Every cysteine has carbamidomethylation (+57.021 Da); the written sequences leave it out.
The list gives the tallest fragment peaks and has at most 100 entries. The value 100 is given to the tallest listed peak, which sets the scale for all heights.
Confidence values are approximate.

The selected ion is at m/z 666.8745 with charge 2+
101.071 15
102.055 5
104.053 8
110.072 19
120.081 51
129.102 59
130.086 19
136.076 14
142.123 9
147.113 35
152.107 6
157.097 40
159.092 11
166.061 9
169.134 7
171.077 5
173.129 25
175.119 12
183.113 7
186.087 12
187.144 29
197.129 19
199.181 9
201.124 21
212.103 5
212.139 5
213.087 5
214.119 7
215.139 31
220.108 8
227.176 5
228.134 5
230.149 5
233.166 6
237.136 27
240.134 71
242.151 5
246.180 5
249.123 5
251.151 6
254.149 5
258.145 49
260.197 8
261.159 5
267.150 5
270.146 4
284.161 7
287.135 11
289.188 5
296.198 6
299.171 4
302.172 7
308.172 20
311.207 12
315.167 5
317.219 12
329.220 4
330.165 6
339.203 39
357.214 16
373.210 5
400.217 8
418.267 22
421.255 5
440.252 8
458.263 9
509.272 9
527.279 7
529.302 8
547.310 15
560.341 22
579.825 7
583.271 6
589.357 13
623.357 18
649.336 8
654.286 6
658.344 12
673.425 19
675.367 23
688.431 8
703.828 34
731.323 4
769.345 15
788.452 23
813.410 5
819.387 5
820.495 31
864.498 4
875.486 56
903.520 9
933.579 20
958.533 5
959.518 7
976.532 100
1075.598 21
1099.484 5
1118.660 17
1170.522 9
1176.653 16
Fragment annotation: 147.11 -> y1, 260.20 -> y2, 317.22 -> y3, 418.27 -> y4, 547.31 -> y5, 675.37 -> y6, 788.45 -> y7, 875.49 -> y8, 976.53 -> y9, 1075.60 -> y10, 1176.65 -> y11, 157.10 -> b1, 258.15 -> b2, 357.21 -> b3, 458.26 -> b4, 130.09 -> y1-NH3, 529.30 -> y5-H2O, 658.34 -> y6-NH3, 579.83 -> y11-H2O^2, 240.13 -> b2-H2O, 339.20 -> b3-H2O, 440.25 -> b4-H2O, 527.28 -> b5-H2O, 129.10 -> a1, 230.15 -> a2, 329.22 -> a3, 173.13 -> TV-CO internal, 183.11 -> TV-H2O internal, 201.12 -> TV internal, 242.15 -> LQ internal, 284.16 -> TVT-H2O internal, 302.17 -> TVT internal, 101.07 -> imm Q, 102.06 -> imm E
Call: [Carbamyl]-LTVTSLQETGLK
Match confidence: confident, 99%
Share of listed intensity explained: 52% | From protein: Filamin-C (FLNC, Q14315) | Protein's organism: Homo sapiens | Measured neutral mass: 1331.734 Da | Order taken from the database: none

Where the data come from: The sample analysed here came from Homo sapiens. Sample conditions: material: cell line; strain: SNU119. Cleavage enzyme: trypsin. Fragmentation mode: HCD.